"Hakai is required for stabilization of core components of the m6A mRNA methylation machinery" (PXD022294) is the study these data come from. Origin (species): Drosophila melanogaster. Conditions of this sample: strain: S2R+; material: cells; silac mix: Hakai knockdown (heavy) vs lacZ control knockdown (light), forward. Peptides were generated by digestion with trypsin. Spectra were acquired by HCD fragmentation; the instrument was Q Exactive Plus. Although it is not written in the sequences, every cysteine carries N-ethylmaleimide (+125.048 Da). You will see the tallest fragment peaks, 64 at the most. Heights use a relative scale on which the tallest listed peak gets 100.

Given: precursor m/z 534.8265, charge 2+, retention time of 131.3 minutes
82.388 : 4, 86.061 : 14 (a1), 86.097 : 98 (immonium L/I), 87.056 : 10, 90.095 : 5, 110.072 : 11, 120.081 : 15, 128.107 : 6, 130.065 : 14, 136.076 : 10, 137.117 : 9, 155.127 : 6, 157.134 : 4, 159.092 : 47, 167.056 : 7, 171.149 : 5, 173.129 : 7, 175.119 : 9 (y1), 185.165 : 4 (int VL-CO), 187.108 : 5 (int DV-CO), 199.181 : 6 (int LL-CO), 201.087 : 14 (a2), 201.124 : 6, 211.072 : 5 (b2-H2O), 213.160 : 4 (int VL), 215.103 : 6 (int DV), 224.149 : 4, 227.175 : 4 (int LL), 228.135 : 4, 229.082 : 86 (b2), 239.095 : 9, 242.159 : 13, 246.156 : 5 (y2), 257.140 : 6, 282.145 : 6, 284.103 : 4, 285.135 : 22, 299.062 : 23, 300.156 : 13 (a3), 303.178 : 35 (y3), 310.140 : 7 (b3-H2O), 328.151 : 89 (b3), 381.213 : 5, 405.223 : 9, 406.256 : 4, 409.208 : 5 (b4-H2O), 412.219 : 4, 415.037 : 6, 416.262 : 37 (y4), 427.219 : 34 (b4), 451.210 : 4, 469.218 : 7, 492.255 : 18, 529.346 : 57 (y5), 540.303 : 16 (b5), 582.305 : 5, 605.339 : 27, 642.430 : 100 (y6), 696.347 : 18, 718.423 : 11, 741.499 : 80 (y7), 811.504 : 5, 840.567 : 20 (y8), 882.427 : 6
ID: [+42.0106]-ADVVLLLGAR
Confidence in the match: more likely than not
Other possibilities: none in contention